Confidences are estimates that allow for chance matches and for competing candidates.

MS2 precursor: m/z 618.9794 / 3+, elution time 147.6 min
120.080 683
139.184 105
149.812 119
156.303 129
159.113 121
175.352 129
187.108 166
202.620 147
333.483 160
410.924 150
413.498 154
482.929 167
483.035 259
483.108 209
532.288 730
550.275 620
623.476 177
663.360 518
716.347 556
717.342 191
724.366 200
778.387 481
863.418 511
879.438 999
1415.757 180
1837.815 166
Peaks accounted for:
m/z 550.28: y4+
m/z 663.36: y5+ +L
m/z 778.39: y6+ +D
m/z 879.44: y7+ +T
m/z 187.11: b3++ +K[+58.0055]VS
m/z 716.35: b6+ +VED
m/z 863.42: b7+ +F
m/z 159.11: a1+
m/z 120.08: imm. F
Potential peptides:
#1 K[+58.0055]VSVEDFLTDLNNFR [75%]

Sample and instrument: The sample derives from Homo sapiens. Sample conditions: material: immortalized podocytes, streptavidin pulldown. enzyme=trypsin. MS used: Orbitrap Fusion.